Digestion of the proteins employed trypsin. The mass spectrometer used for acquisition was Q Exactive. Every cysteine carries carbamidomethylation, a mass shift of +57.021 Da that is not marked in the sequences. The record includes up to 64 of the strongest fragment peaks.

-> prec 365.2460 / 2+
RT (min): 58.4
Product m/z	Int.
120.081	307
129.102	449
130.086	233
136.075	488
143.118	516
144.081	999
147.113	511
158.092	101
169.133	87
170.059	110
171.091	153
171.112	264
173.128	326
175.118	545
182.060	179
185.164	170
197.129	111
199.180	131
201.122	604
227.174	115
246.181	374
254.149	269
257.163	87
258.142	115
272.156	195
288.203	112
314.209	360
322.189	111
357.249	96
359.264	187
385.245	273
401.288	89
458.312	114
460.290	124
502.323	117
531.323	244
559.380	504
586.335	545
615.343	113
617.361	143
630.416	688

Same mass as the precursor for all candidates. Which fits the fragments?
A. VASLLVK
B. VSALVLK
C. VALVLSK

A = VASLLVK.

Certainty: confident, 99%
Fragment matches:
y1-H2O: 129.102
y1-NH3: 130.086
a2: 143.118
y1: 147.113
b2: 171.112
y2: 246.181
b3: 258.142
y3: 359.264
internal ASLL: 385.245
y5: 559.380
y6: 630.416